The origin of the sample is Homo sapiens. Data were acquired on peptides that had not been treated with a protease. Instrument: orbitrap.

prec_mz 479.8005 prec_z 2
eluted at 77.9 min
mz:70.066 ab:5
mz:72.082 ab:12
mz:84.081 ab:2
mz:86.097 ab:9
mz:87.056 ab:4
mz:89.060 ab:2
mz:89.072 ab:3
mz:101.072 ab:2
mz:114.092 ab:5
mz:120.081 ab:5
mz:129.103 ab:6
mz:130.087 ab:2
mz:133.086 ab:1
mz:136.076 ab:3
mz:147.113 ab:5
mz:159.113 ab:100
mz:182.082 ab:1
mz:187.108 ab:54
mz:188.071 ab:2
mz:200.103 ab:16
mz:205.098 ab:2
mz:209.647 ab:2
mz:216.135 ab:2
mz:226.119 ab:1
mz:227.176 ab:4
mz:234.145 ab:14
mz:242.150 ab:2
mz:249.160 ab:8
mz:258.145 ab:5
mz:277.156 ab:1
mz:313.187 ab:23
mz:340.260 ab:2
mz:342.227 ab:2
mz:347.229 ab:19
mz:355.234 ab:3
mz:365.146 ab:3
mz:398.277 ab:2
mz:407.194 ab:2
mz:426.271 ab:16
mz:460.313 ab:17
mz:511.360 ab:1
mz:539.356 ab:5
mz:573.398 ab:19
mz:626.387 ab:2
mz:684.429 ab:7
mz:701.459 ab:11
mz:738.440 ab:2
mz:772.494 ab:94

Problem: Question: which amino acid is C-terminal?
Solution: Lysine, symbol K.

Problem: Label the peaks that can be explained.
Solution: 72.08 (imm V); 84.08 (imm K-NH3); 86.10 (imm L/I); 101.07 (imm Q); 129.10 (y1-H2O); 130.09 (y1-NH3); 147.11 (y1); 159.11 (a2); 187.11 (b2); 200.10 (AQ internal); 216.14 (y2-H2O); 227.18 (LL internal); 234.15 (y2); 242.15 (QL internal); 258.15 (b3); 313.19 (AQL internal); 340.26 (LLL internal); 342.23 (y6-H2O^2+); 347.23 (y3); 355.23 (QLL internal); 426.27 (AQLL internal); 460.31 (y4); 573.40 (y5); 684.43 (y6-NH3); 701.46 (y6); 772.49 (y7)

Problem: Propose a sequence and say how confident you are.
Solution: SVAQLLLSK
Confidence: secure, 99%